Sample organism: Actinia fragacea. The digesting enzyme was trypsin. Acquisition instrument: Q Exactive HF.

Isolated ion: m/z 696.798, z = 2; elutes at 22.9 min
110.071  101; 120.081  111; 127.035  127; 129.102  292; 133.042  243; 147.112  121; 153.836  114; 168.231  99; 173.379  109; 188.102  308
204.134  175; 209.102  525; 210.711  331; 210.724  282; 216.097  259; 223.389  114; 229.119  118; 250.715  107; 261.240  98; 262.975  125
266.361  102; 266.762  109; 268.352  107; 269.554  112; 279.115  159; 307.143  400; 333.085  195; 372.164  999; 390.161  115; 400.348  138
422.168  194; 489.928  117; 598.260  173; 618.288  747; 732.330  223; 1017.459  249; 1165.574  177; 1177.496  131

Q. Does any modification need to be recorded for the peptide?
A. Yes. Reportable: carbamidomethylation on C3 and carbamidomethylation on C11.

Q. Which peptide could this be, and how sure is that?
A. NTC(cam)ADVNPVDC(cam)K
Estimated probability: 99%
Other contenders: none in contention

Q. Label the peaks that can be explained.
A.
y1-H2O: 129.102
C(cam) immonium: 133.042
y1: 147.112
a2: 188.102
b2: 216.097
y2: 307.143
y3: 422.168
y5: 618.288
y6: 732.330
y9: 1017.459
y10: 1177.496